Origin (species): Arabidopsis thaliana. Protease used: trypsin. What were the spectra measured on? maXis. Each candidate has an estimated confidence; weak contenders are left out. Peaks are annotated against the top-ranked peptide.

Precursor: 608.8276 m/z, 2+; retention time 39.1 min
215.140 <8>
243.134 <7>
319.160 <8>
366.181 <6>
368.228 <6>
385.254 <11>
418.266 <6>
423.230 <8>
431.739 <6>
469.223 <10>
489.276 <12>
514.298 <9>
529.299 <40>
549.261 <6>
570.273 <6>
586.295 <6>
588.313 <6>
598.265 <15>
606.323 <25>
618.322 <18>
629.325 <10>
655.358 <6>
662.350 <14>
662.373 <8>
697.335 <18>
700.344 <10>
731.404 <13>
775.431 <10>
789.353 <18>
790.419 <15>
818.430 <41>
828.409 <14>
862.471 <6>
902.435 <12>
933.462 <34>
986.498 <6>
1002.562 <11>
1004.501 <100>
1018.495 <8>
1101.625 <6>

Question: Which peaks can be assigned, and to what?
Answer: 489.276 (y4) | 618.322 (y5) | 731.404 (y6) | 818.430 (y7) | 933.462 (y8) | 1004.501 (y9) | 986.498 (y9-H2O)

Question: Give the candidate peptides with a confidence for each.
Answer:
1) VIADSIENLSR (99%)